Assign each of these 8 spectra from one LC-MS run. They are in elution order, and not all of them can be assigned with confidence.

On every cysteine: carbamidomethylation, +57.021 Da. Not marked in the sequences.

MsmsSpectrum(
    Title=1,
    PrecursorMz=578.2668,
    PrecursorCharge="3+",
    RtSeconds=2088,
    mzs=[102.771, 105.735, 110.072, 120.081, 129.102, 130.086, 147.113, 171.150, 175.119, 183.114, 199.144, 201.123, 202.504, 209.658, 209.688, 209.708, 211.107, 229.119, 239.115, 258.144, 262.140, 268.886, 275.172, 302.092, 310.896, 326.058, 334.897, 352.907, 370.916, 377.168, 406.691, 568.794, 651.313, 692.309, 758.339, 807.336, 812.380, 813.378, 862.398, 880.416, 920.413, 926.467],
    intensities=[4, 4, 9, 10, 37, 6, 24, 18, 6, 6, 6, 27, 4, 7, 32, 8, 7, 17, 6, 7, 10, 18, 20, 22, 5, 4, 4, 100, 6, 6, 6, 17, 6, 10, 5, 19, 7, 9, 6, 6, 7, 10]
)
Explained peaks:
y(1) 147.113
y(2) 262.140
y(3) 377.168
y(6) 692.309
y(7) 807.336
y(8) 920.413
b(2) 199.144
b(7) 2+ 406.691
y(1)-H2O 129.102
y(1)-NH3 130.086
a(2) 171.150
imm(H) 110.072
Hits:
* VVTHNNM[+15.9949]LDSEVDDK selected as M+1 | firm, 98%
Formula: C70H114N20O29S

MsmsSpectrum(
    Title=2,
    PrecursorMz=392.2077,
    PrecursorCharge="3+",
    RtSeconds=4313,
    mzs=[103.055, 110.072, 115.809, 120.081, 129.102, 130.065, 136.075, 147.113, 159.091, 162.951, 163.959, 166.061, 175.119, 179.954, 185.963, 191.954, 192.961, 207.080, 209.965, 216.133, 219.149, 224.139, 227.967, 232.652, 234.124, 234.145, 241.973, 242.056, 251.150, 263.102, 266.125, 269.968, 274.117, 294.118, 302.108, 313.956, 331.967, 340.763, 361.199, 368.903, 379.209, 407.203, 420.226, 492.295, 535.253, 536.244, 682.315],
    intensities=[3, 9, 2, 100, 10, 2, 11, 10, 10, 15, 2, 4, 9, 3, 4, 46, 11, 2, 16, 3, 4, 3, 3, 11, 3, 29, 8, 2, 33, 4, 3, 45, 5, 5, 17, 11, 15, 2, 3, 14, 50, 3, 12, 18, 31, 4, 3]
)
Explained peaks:
y(1) 147.113
y(2) 234.145
y(3) 420.226
y(4) 535.253
y(5) 682.315
b(2) 251.150
b(3) 379.209
b(4) 492.295
y(1)-H2O 129.102
y(2)-H2O 216.133
b(3)-H2O 361.199
internal-FD 263.102
internal-HQ 266.125
internal-WS 274.117
imm(H) 110.072
imm(F) 120.081
imm(W) 159.091
Hits:
* IHQLFDWSK selected as M+1 | firm, 99%
Formula: C56H80N14O14

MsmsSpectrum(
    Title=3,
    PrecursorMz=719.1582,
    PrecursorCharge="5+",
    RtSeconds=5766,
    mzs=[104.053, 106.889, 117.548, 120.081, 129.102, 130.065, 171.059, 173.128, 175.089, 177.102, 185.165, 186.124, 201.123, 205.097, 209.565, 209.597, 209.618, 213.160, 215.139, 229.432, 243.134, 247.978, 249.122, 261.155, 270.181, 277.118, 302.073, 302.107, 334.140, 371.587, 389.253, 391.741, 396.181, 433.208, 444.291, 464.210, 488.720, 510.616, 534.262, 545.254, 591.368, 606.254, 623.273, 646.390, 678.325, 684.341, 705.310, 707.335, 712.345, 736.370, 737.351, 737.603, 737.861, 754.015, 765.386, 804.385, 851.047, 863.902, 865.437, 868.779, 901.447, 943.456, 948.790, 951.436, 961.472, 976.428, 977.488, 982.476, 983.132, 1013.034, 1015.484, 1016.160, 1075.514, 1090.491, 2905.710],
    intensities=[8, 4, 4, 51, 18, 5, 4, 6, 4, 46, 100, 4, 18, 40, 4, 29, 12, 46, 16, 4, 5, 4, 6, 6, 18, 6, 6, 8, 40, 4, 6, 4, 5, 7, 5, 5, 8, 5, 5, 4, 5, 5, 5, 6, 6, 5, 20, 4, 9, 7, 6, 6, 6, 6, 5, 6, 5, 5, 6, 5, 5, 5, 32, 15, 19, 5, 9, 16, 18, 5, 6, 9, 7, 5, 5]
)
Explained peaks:
y(2) 261.155
y(5) 623.273
y(6) 736.370
y(8) 961.472
y(9) 1075.514
y(13) 3+ 545.254
y(23) 3+ 948.790
y(24) 3+ 982.476
y(25) 3+ 1015.484
b(2) 213.160
b(3) 270.181
y(1)-H2O 129.102
y(5)-NH3 606.254
y(8)-H2O 943.456
a(2) 185.165
internal-GFE 334.140
internal-VGFE 433.208
imm(F) 120.081
Hits:
* IVGFEVTPNSILHEYKEWDEKNPQLTTCNK selected as M+2 | fair, 75%
* IVGFEVTPN[+0.9840]SILHEYKEWDEKNPQLTTCNK selected as M+1 | speculative, 15%
The extra dalton could be deamidation or an isotope peak.

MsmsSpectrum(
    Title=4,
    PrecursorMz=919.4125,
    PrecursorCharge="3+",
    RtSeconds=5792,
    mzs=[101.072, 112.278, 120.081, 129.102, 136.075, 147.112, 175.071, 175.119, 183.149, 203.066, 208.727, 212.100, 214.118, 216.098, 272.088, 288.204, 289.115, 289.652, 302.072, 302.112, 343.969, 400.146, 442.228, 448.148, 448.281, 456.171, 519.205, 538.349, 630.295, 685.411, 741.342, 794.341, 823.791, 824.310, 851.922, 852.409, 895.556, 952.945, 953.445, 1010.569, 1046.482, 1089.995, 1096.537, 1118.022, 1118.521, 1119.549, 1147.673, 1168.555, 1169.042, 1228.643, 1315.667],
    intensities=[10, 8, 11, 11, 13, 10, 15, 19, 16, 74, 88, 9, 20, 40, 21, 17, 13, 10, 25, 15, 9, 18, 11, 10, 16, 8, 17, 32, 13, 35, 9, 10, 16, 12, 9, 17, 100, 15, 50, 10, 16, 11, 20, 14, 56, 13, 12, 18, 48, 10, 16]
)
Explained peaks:
y(1) 175.119
y(2) 288.204
y(4) 538.349
y(5) 685.411
y(7) 895.556
y(7) 2+ 448.281
y(8) 1010.569
y(10) 1228.643
y(11) 1315.667
y(15) 2+ 852.409
y(17) 2+ 953.445
y(19) 2+ 1046.482
y(20) 2+ 1089.995
y(21) 2+ 1118.521
y(22) 2+ 1169.042
b(2) 203.066
b(5) 519.205
b(3)-H2O 272.088
b(4)-H2O 400.146
a(2) 175.071
internal-SQ 216.098
imm(Q) 101.072
imm(F) 120.081
Hits:
* SDSQTGSSVSDGSDESSMDPIFHLLR selected as M+2 | firm, 99%
Formula: C112H176N32O47S
Protein: (thale cress) hypothetical protein (AT9943_LOCUS7123, A0A7G2E7E7)
Protein's organism: Arabidopsis thaliana

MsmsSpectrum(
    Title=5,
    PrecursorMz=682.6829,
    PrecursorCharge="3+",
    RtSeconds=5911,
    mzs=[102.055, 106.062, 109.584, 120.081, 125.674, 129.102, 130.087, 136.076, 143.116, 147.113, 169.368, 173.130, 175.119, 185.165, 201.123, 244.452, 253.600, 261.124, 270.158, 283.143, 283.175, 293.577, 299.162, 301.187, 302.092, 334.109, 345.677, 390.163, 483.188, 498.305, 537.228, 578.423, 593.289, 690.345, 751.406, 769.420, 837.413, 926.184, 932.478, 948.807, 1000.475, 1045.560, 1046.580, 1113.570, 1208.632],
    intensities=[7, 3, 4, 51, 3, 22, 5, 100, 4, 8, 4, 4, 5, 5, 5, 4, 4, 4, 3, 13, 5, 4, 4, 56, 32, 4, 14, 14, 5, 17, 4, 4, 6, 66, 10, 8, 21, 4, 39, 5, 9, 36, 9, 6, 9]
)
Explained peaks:
y(1) 147.113
y(3) 301.187
y(5) 593.289
y(6) 690.345
y(6) 2+ 345.677
y(7) 837.413
y(8) 1000.475
y(9) 1113.570
b(4) 498.305
b(7) 769.420
b(8) 932.478
b(9) 1045.560
b(10) 1208.632
y(1)-H2O 129.102
y(1)-NH3 130.087
y(3)-H2O 283.175
b(7)-H2O 751.406
internal-PY 261.124
internal-PYE 390.163
imm(E) 102.055
imm(F) 120.081
imm(Y) 136.076
Hits:
* LRLDPSSYLYFPYEPGK selected as M+1 | firm, 99%
Formula: C98H141N21O27

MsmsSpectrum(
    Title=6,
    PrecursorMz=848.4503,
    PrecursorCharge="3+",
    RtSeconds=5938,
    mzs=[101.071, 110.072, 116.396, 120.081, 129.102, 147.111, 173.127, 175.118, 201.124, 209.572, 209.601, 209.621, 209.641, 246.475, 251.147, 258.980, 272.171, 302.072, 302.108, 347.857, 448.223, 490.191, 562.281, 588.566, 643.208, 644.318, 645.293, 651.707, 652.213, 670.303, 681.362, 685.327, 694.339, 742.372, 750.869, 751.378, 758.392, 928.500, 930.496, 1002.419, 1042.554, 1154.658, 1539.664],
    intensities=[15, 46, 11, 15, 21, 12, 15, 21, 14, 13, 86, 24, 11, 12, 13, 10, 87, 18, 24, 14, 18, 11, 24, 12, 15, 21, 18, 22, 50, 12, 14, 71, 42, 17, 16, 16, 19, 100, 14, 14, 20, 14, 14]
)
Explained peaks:
y(1) 147.111
y(8) 928.500
y(10) 1154.658
b(3) 2+ 201.124
b(5) 645.293
b(6) 758.392
b(7) 2+ 448.223
b(9) 2+ 562.281
b(11) 2+ 694.339
b(12) 2+ 750.869
y(1)-H2O 129.102
b(11)-H2O 2+ 685.327
b(12)-NH3 2+ 742.372
imm(Q) 101.071
imm(H) 110.072
b(12) 2+ iso1 751.378
Hits:
* RMLEDLHIDYTLLPQDINLTK selected as M+2 | good, 90%
Formula: C113H185N29O35S

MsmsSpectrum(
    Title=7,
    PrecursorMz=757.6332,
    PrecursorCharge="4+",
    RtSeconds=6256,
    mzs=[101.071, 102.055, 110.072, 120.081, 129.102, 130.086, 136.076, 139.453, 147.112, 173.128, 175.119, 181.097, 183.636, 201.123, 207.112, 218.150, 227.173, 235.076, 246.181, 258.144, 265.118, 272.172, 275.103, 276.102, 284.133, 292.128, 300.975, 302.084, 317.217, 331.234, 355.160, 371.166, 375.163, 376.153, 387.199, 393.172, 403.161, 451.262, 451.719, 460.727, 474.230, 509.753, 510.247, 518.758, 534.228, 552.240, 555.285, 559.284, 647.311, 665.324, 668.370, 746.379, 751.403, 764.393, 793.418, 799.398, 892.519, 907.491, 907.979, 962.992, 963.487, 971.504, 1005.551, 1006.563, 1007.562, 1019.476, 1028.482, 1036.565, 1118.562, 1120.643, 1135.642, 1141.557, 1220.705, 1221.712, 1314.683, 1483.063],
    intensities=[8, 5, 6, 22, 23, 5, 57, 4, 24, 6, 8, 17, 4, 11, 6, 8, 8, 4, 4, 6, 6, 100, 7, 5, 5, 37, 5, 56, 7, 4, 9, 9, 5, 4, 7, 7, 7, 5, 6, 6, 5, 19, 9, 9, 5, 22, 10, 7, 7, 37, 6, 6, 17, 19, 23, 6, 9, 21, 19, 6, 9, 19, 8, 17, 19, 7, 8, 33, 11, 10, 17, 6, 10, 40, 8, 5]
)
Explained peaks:
y(1) 147.112
y(2) 246.181
y(11) 1314.683
y(14) 2+ 793.418
y(17) 2+ 971.504
b(5) 552.240
b(6) 665.324
b(7) 764.393
y(1)-H2O 129.102
y(1)-NH3 130.086
y(17)-NH3 2+ 962.992
b(5)-H2O 534.228
b(6)-H2O 647.311
b(7)-H2O 746.379
b(9)-H2O 2+ 460.727
a(1) 102.055
a(2) 201.123
imm(Q) 101.071
imm(H) 110.072
imm(F) 120.081
imm(Y) 136.076
y(17)-NH3 2+ iso1 963.487
Hits:
* EVHDAIVSSM[+15.9949]QDLATVFSSYKDEVLVK selected as M+1 | good, 90%
Formula: C133H212N32O46S

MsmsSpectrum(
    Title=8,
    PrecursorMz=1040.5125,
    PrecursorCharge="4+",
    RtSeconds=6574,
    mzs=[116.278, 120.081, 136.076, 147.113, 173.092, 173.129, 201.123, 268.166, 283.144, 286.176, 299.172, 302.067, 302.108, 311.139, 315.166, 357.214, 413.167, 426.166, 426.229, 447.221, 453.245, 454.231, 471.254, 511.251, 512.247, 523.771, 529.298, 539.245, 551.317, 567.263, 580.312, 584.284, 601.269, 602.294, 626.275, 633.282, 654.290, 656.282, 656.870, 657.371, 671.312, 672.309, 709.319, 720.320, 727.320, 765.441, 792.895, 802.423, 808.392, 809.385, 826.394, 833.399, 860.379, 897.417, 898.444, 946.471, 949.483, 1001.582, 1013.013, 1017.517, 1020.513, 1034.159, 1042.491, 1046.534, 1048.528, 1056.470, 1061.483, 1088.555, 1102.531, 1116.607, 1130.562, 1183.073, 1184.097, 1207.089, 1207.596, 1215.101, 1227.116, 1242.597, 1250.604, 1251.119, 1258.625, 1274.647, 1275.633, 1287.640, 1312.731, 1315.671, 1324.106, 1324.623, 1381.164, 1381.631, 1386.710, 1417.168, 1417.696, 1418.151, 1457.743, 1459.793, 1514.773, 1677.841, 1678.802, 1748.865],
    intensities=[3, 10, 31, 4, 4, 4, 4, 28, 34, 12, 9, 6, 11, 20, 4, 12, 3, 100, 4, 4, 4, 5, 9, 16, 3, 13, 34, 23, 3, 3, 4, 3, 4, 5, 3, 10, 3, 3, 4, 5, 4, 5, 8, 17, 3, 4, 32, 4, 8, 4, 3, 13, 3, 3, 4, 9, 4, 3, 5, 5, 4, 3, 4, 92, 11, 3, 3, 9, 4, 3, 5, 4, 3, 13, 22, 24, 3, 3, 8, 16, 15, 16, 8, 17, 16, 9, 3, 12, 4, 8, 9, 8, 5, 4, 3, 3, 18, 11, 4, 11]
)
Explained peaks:
y(1) 147.113
y(5) 529.298
y(8) 949.483
y(9) 1046.534
y(9) 2+ 523.771
y(10) 2+ 580.312
y(11) 1274.647
y(13) 2+ 792.895
b(32) 3+ 1242.597
y(3)-NH3 286.176
y(18)-NH3 2+ 1102.531
b(10)-H2O 1042.491
internal-YFD 426.166
internal-TYRY 584.284
imm(F) 120.081
imm(Y) 136.076
Hits:
* EGDTVPLYANKVGPFHNPSETYRYFDLPFCIPEGVK selected as M+2 | fair, 65%
* EGDTVPLYAN[+0.9840]KVGPFHNPSETYRYFDLPFCIPEGVK selected as M+1 | speculative, 15%
* EGDTVPLYANKVGPFHN[+0.9840]PSETYRYFDLPFCIPEGVK selected as M+1 | speculative, 5%
The extra dalton could be deamidation or an isotope peak.

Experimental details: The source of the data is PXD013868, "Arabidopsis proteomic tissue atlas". The sample was obtained from Arabidopsis thaliana. Experimental condition: strain: Columbia-0; genotype: wild type. Protease: trypsin. Instrument: Q Exactive HF (fragmentation by HCD).